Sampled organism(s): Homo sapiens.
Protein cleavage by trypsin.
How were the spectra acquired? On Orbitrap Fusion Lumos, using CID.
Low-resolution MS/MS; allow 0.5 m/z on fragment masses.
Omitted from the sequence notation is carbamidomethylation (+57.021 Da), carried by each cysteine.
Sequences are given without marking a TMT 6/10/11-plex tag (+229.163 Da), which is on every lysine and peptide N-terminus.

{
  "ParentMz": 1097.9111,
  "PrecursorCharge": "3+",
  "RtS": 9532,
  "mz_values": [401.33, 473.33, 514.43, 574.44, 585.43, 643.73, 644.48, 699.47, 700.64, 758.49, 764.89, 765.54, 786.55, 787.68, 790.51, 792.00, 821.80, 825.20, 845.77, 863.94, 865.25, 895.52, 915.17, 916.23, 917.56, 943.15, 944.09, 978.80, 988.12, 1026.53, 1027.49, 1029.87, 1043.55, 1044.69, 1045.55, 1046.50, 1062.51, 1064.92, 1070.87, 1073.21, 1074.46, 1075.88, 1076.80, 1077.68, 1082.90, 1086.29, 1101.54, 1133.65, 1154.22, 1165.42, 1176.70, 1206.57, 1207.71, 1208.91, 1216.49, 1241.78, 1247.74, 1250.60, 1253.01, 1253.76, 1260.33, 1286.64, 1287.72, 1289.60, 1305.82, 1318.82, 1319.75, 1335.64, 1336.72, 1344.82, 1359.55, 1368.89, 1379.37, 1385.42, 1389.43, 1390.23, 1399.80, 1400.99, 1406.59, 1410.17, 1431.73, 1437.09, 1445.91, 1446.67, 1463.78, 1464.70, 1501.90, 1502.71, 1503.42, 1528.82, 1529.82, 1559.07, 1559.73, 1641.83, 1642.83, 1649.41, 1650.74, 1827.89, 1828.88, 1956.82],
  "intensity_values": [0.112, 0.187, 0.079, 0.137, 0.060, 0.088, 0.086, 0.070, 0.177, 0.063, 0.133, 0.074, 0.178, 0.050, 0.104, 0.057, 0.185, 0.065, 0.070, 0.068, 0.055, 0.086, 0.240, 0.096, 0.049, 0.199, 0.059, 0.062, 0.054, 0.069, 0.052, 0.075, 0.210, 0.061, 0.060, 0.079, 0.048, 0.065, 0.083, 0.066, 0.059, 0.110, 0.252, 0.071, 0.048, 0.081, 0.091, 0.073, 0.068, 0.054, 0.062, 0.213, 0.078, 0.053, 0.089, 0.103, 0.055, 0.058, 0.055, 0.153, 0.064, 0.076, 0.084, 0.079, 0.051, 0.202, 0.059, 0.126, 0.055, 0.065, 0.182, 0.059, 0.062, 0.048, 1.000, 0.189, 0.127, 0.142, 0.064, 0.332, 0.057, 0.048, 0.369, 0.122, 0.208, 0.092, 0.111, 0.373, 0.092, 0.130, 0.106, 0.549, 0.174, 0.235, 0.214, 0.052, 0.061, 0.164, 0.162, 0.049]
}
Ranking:
- FQLGDPTLNALEIWGAEYQESNALLLR as its M+1 isotope (prob. 85%)
Modifications: only the fixed ones | Elemental formula: C147[13C]4H233N36[15N]O45 | Share of listed intensity explained: 51% | Cleavages seen: 18 of 26 | Species: Homo sapiens
Peak assignments: 401.33: y3 +LLR, 514.43: y4 +L, 585.43: y5 +A, 699.47: y6 +N, 786.55: y7 +S, 1043.55: y9 +QE, 1206.57: y10 +Y, 1335.64: y11 +E, 1406.59: y12 +A, 1463.78: y13 +G, 790.51: b5, 1101.54: b8 +PTL, 1286.64: b10 +NA, 1399.80: b11 +L, 1528.82: b12 +E, 764.89: b12²⁺, 1641.83: b13 +I, 821.80: b13²⁺, 1827.89: b14 +W, 943.15: b15²⁺ +G, 1253.01: b20²⁺, 1389.43: b23²⁺ +SNA, 1445.91: b24²⁺ +L, 1502.71: b25²⁺ +L, 1559.07: b26²⁺ +L, 1026.53: y9-NH3, 1287.72: b21-H2O²⁺, 787.68: y7+i, 1027.49: y9-NH3+i, 1044.69: y9+i, 1207.71: y10+i, 1336.72: y11+i, 1464.70: y13+i, 1529.82: b12+i, 1642.83: b13+i, 1828.88: b14+i